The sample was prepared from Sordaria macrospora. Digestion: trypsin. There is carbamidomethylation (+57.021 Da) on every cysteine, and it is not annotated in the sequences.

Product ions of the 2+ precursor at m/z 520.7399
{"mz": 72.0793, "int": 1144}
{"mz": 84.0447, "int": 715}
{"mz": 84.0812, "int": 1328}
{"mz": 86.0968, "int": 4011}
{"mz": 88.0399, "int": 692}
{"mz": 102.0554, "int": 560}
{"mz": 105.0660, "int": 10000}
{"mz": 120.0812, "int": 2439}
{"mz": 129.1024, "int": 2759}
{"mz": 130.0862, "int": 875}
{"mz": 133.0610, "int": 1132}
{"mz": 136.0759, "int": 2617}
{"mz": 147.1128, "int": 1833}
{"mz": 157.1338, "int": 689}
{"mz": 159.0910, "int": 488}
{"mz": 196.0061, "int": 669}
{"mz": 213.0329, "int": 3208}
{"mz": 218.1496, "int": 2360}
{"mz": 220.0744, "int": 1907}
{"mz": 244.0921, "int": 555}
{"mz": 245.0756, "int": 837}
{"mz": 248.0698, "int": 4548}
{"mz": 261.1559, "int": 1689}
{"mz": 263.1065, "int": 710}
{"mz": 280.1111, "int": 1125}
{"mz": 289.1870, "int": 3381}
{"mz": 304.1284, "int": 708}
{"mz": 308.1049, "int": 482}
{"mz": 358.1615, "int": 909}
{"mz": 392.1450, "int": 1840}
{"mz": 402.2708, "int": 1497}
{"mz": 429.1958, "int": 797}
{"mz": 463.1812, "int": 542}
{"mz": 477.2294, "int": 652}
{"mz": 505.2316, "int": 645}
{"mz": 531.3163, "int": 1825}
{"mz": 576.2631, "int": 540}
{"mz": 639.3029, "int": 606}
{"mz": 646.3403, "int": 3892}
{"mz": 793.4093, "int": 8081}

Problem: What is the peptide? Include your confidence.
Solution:
1. SCFDEIAAK, probability 0.99

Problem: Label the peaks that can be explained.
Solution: 147.1128 = y1 | 218.1496 = y2 | 289.1870 = y3 | 402.2708 = y4 | 531.3163 = y5 | 646.3403 = y6 | 793.4093 = y7 | 248.0698 = b2 | 129.1024 = y1-H2O | 130.0862 = y1-NH3 | 220.0744 = a2 | 245.0756 = int DE | 280.1111 = int CF-CO | 308.1049 = int CF | 358.1615 = int DEI | 392.1450 = int FDE | 429.1958 = int DEIA | 505.2316 = int FDEI | 84.0447 = immonium E-H2O | 84.0812 = immonium K-NH3 | 86.0968 = immonium L/I | 88.0399 = immonium D | 102.0554 = immonium E | 120.0812 = immonium F

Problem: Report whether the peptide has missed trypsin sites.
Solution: Missed sites: 0.

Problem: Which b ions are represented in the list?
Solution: b2.